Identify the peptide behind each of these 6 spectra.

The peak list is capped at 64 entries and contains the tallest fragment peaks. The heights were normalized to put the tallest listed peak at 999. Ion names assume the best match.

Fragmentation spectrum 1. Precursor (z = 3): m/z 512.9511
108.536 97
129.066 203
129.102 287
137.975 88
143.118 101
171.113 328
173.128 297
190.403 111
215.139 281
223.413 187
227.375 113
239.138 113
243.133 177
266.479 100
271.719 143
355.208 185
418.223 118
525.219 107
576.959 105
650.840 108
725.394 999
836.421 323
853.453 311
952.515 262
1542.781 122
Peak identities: 355.208: y3 +HAK; 725.394: y7; 853.453: y8 +Q; 952.515: y9 +V; 129.066: b2 +AG; 129.102: y1-18; 836.421: y8-17; 418.223: y8-18^2; 143.118: int. GL-28; 171.113: int. GL; 215.139: int. LT; 243.133: int. LE
Sequence: AGLELTVQGALEHAK - very likely, 90%

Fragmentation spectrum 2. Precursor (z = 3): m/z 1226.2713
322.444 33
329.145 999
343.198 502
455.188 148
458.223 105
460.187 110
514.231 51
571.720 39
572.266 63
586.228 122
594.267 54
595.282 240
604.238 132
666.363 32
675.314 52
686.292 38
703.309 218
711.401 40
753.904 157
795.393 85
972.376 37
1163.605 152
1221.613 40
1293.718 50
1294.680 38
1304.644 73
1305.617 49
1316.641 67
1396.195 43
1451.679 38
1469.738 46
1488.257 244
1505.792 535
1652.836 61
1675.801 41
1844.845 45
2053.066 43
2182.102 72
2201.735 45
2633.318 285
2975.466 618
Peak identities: 343.198: y3 +PVQ; 458.223: y4 +D; 595.282: y5 +H; 795.393: y7 +TV; 1293.718: y12; 1505.792: y14 +PD; 1652.836: y15 +F; 2053.066: y19; 329.145: b3 +NDV; 460.187: b4 +M; 604.238: b6 +SG; 703.309: b7 +V; 586.228: b6-18; 686.292: b7-17; 675.314: a7; 594.267: int. PDMIH
Sequence: NDVMSGVPDMIHTVQVEATFPDGTKLVTVHDPVQ - very likely, 90%

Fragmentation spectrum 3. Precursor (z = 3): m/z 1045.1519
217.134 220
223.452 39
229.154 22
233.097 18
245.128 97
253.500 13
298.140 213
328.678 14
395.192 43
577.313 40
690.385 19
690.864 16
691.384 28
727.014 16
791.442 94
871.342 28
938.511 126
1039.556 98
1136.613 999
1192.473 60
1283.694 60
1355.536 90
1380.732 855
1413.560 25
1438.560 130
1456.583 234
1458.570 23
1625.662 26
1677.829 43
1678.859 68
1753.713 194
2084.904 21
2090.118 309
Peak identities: 577.313: y5; 791.442: y7 +TL; 938.511: y8 +F; 1039.556: y9 +T; 1136.613: y10 +P; 1380.732: y12 +PF; 690.864: y12^2; 871.342: b8; 1192.473: b11 +TGY; 1355.536: b12 +Y; 1456.583: b13 +T; 1753.713: b16 +PAE; 1438.560: b13-18; 233.097: a2; 217.134: int. PF-28; 245.128: int. PF; 298.140: int. PAE; 395.192: int. PAEP
Sequence: MEGPFGDHTGYYTPAEPFPTFTLTGIMR - very likely, 90%

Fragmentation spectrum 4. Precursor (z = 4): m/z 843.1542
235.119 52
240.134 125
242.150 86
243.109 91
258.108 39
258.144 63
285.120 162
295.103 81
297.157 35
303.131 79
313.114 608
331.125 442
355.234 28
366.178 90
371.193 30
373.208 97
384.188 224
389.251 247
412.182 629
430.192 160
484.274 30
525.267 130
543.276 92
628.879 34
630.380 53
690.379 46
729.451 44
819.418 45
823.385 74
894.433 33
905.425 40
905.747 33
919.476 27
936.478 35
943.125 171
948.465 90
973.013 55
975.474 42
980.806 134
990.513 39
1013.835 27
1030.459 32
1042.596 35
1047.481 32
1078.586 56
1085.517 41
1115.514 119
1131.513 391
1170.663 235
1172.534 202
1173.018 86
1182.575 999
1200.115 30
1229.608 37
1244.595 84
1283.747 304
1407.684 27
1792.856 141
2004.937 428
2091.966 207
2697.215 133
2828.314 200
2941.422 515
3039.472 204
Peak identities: 389.251: y3 +TLR; 690.379: y6 +SVD; 819.418: y7 +E; 948.465: y8 +E; 1085.517: y9 +H; 1182.575: y10 +P; 1792.856: y15; 2004.937: y17 +PD; 2091.966: y18 +S; 1172.534: y20^2 +DH; 905.425: y23^3 +QEL; 943.125: y24^3 +I; 980.806: y25^3 +I; 3039.472: y26 +V; 1013.835: y26^3; 331.125: b4; 430.192: b5 +V; 543.276: b6 +I; 2697.215: y23-17; 313.114: b4-18; 412.182: b5-18; 525.267: b6-18; 303.131: a4; 235.119: int. HP; 240.134: int. GTV-18; 242.150: int. IQ; 258.108: int. QE; 258.144: int. GTV; 355.234: int. IIQ; 366.178: int. LDH; 371.193: int. IQE; 484.274: int. IIQE
Sequence: DGGTVIIQELDHSPDSWLSHPHEESVDTLR - very likely, 90%

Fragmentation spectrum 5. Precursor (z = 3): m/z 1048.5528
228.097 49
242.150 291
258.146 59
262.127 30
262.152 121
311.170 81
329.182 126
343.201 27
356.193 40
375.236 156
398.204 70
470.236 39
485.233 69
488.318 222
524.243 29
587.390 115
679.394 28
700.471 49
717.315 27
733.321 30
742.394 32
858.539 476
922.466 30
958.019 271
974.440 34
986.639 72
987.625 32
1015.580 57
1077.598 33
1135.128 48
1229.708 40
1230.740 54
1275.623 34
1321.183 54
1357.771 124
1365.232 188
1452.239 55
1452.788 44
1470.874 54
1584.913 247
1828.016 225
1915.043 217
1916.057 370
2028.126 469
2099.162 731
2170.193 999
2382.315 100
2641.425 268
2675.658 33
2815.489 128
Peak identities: 262.152: y2 +SR; 375.236: y3 +L; 488.318: y4 +I; 587.390: y5 +V; 700.471: y6 +L; 858.539: y8 +GT; 986.639: y9 +K; 1229.708: y11 +NE; 1357.771: y12 +Q; 679.394: y12^2; 1470.874: y13 +L; 1584.913: y14 +N; 1828.016: y16 +GW; 1915.043: y17 +S; 958.019: y17^2; 2028.126: y18 +I; 2099.162: y19 +A; 2170.193: y20 +A; 1135.128: y21^2 +V; 2641.425: y25; 1321.183: y25^2; 2815.489: y27 +SS; 242.150: b3 +AVA; 329.182: b4 +S; 974.440: b11; 311.170: b4-18; 398.204: b5-18; 485.233: b6-18; 258.146: int. EK; 343.201: int. AAIS; 356.193: int. NLQ; 470.236: int. NLQN; 1916.057: y17 13C
Sequence: AVASSSGSNNVAAISGWNLQNEKGTLVILSR - near certain, 99%

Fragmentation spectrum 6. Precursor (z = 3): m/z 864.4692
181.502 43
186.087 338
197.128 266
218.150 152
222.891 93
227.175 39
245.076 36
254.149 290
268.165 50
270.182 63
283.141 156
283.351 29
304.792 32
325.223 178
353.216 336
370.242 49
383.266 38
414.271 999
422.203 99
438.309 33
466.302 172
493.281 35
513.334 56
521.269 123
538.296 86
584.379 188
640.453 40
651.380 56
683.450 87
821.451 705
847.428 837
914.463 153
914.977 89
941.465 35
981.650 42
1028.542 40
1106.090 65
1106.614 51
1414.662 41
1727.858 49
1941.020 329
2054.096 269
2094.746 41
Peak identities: 218.150: y2 +AK; 414.271: y4 +PV; 513.334: y5 +V; 584.379: y6 +A; 683.450: y7 +V; 981.650: y10 +AKV; 914.463: y18^2; 1941.020: y19 +I; 2054.096: y20 +L; 186.087: b2 +AN; 283.141: b3 +P; 538.296: b6 +VGV; 651.380: b7 +L; 422.203: b5-17; 521.269: b6-17; 197.128: int. PV; 227.175: int. LI; 245.076: int. DE; 254.149: int. PVG; 268.165: int. AVP; 270.182: int. GVL; 353.216: int. PVGV; 383.266: int. GVLI; 466.302: int. PVGVL
Sequence: ANPVGVLITADEEGEDAKVVAVPVAK - very likely, 90%

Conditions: The biological material was derived from Nitrososphaera viennensis EN76. The digest was prepared with trypsin. MS/MS acquired on Q Exactive Plus. These are deconvoluted peaks, so an ion of higher charge, the precursor included, can appear at its 1+ m/z.